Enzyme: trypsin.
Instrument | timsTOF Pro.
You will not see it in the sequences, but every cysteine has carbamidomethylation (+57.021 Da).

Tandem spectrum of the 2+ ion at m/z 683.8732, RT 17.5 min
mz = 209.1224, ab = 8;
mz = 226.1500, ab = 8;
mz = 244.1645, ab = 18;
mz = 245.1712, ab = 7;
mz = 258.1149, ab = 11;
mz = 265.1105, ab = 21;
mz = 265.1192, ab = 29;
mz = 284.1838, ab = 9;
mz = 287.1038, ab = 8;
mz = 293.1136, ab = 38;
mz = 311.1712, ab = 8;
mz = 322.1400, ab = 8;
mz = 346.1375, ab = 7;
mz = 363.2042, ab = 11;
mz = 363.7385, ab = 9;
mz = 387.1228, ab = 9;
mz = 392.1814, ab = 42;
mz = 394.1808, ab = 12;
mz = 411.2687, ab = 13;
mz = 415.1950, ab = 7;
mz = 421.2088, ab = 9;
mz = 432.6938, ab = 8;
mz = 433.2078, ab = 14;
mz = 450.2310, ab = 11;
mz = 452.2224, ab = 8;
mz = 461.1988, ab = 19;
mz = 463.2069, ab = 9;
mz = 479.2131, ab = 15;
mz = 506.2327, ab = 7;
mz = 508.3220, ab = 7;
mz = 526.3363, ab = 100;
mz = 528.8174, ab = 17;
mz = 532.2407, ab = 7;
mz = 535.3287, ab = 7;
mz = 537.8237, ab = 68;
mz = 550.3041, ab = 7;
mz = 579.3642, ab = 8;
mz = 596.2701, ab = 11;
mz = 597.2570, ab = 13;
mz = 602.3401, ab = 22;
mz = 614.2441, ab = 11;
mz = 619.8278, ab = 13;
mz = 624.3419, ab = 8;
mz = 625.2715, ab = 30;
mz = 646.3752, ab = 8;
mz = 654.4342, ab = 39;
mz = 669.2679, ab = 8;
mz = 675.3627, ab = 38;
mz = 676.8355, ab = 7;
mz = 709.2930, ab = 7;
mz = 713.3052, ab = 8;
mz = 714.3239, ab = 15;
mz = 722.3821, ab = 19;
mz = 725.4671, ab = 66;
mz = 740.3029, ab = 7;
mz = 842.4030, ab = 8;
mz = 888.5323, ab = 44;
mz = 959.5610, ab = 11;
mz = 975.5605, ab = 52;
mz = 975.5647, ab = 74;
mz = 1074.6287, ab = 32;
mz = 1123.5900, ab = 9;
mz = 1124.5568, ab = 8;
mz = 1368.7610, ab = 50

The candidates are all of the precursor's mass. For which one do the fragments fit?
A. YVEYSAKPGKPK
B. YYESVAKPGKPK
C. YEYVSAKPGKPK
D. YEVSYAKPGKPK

D, i.e. YEVSYAKPGKPK.

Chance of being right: 99%
Peak annotations: 244.1645 -> y2 | 265.1192 -> a2 | 293.1136 -> b2 | 322.1400 -> internal SYA | 363.2042 -> internal YAK | 392.1814 -> b3 | 411.2687 -> y4-18 | 421.2088 -> b7(2+) | 461.1988 -> b4-18 | 479.2131 -> b4 | 526.3363 -> y5 | 528.8174 -> y10-18(2+) | 537.8237 -> y10(2+) | 602.3401 -> y11(2+) | 654.4342 -> y6 | 675.3627 -> precursor-17(2+) | 713.3052 -> b6 | 725.4671 -> y7 | 888.5323 -> y8 | 975.5605 -> y9 | 1074.6287 -> y10 | 1123.5900 -> b10